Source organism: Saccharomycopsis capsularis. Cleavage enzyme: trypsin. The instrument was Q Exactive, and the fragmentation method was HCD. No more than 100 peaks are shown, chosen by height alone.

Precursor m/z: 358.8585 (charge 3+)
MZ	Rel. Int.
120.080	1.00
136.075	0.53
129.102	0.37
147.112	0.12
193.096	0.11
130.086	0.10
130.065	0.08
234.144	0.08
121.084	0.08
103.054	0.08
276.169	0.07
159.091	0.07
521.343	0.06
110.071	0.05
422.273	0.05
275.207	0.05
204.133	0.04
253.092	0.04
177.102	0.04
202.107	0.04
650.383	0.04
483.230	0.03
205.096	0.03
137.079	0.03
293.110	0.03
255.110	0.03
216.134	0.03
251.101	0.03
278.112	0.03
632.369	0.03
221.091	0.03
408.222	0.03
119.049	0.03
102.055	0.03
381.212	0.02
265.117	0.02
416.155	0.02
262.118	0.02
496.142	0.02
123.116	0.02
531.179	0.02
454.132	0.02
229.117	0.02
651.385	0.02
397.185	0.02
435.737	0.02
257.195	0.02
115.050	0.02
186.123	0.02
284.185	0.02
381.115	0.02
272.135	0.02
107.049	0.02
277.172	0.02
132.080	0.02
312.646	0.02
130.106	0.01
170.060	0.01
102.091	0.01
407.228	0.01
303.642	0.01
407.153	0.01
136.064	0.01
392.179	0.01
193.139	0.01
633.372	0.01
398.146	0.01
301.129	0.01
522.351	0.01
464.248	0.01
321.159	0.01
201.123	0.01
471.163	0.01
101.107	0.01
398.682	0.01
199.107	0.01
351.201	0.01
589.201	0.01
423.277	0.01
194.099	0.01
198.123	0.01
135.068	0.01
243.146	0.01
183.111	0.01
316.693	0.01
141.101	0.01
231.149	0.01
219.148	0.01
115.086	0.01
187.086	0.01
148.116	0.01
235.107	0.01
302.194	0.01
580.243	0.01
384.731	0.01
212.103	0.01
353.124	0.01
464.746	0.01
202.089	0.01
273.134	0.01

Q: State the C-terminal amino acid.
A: Lysine, i.e. K.

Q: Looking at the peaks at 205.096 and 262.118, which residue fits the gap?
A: The interval measures 57.022 and matches glycine (G), residue mass 57.021.

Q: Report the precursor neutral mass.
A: 1073.554 Da, found by subtracting 1.00728 from the m/z and multiplying the difference by 3.

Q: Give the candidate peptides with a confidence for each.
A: FGGYEVFKK
Est. probability: 99%

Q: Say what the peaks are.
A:
m/z 147.112: y1
m/z 275.207: y2
m/z 422.273: y3
m/z 521.343: y4
m/z 650.383: y5
m/z 407.228: y6^2+
m/z 435.737: y7^2+
m/z 464.248: y8^2+
m/z 205.096: b2
m/z 262.118: b3
m/z 129.102: y1-18
m/z 130.086: y1-17
m/z 257.195: y2-18
m/z 632.369: y5-18
m/z 316.693: y5-18^2+
m/z 187.086: b2-18
m/z 177.102: a2
m/z 115.050: internal-GG
m/z 193.096: internal-GY-28
m/z 201.123: internal-EV-28
m/z 221.091: internal-GY
m/z 229.117: internal-EV
m/z 265.117: internal-YE-28
m/z 276.169: internal-FK
m/z 278.112: internal-GGY
m/z 293.110: internal-YE
m/z 392.179: internal-YEV
m/z 407.153: internal-GGYE
m/z 101.107: imm K
m/z 102.055: imm E
m/z 120.080: imm F
m/z 136.075: imm Y
m/z 121.084: imm F iso1
m/z 130.106: y1-18 iso1
m/z 137.079: imm Y iso1
m/z 148.116: y1 iso1
m/z 194.099: internal-GY-28 iso1
m/z 277.172: internal-FK iso1
m/z 423.277: y3 iso1
m/z 464.746: y8^2+ iso1
m/z 633.372: y5-18 iso1
m/z 651.385: y5 iso1

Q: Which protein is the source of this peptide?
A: Mir1 protein (DASC09_008540, A0AAV5QFU0, Saccharomycopsis crataegensis), residues 88 to 96.